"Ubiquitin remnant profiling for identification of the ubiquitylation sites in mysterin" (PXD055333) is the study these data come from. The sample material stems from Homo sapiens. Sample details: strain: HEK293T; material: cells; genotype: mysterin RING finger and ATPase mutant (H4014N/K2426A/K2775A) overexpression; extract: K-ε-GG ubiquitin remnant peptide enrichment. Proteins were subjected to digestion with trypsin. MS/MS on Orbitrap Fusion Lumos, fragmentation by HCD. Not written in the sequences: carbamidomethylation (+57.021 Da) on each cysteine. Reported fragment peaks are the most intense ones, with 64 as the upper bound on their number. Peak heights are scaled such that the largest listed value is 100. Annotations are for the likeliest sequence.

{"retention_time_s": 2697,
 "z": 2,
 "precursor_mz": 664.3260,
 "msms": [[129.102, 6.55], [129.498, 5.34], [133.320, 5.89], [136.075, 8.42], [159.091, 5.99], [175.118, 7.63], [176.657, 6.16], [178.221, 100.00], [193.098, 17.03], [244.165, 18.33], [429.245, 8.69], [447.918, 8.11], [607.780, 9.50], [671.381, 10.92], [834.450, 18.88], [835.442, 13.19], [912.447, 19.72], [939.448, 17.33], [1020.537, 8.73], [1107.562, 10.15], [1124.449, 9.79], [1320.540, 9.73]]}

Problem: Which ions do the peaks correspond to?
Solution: y2+ 244.165 | y4+ 429.245 | y5+ 671.381 | y6+ 834.450 | y7+ 1020.537 | y8+ 1107.562 | y1-H2O+ 129.102 | a2+ 193.098 | imm(Y) 136.075 | imm(W) 159.091

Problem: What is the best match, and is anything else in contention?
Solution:
- GYSWYK(+114.04)GQPK	0.99

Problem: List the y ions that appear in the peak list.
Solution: y2, y4, y5, y6, y7 and y8.